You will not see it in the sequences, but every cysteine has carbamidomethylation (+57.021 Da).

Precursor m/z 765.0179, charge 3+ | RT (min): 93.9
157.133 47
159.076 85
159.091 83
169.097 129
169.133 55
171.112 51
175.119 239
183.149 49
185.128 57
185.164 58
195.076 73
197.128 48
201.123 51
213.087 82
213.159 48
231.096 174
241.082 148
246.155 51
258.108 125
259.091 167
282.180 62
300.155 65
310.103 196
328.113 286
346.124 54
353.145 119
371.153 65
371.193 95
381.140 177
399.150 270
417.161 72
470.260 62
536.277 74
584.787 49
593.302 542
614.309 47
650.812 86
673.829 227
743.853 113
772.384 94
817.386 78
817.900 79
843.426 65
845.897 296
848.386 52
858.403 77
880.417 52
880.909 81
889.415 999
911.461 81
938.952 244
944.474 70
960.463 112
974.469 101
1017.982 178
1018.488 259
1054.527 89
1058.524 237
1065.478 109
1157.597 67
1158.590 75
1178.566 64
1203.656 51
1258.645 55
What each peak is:
| m/z | ion |
|---|---|
| 175.119 | y1 +R |
| 536.277 | y9 2+ |
| 593.302 | y10 2+ +N |
| 650.812 | y11 2+ +D |
| 743.853 | y12 2+ +W |
| 817.386 | y13 2+ +F |
| 845.897 | y14 2+ +G |
| 889.415 | y15 2+ +S |
| 938.952 | y16 2+ +V |
| 974.469 | y17 2+ +A |
| 1017.982 | y18 2+ +S |
| 259.091 | b2 +EE |
| 346.124 | b3 +S |
| 417.161 | b4 +A |
| 858.403 | y7-NH3 |
| 1054.527 | y9-NH3 |
| 584.787 | y10-NH3 2+ |
| 880.417 | y15-H2O 2+ |
| 880.909 | y15-NH3 2+ |
| 241.082 | b2-H2O |
| 328.113 | b3-H2O |
| 399.150 | b4-H2O |
| 231.096 | a2 |
| 159.076 | int. SA |
| 169.133 | int. PV-CO |
| 171.112 | int. AV |
| 197.128 | int. PV |
| 258.108 | int. QE |
| 159.091 | imm(W) |
| 1018.488 | y18 2+ isotope |
Top candidate: EESAVSGFWDNPVSQEEARR - very strong, 99%
Mods: none
Molecular formula: C97H145N29O36
Explained intensity: 64%
Bond coverage: 11 of 19
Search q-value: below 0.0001
Probable co-eluting peptide: GGGTTVFNSLTASYR [z=2] - y8 911.461, y9 1058.524, y10 1157.597, y11 1258.645

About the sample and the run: The study's record names Alteromonas macleodii and Ruegeria pomeroyi DSS-3. Sample conditions: strain: DSS-3; material: cells; medium: acetate. enzyme=trypsin. The instrument was Orbitrap Fusion.